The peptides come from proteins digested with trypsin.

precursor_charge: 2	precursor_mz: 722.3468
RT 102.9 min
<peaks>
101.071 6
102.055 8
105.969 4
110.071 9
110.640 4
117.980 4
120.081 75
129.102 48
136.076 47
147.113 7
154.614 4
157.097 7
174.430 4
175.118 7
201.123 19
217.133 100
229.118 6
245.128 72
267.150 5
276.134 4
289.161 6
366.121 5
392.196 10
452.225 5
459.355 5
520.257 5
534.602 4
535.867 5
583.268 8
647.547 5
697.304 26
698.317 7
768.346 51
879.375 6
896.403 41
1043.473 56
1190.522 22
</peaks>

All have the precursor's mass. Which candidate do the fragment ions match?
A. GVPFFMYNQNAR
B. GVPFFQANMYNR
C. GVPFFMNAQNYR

B, GVPFFQANMYNR. Count the b and y ions that match: 5 for A, 10 for B and 6 for C.

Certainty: confident
What each peak is: y1 = 175.118; y2 = 289.161; y3 = 452.225; y4 = 583.268; y5 = 697.304; y6 = 768.346; y7 = 896.403; y8 = 1043.473; y9 = 1190.522; b2 = 157.097; y7-NH3 = 879.375; a2 = 129.102; int. PF-CO = 217.133; int. PF = 245.128; int. FQ = 276.134; int. PFF = 392.196; int. PFFQ = 520.257; Q immonium = 101.071; F immonium = 120.081; Y immonium = 136.076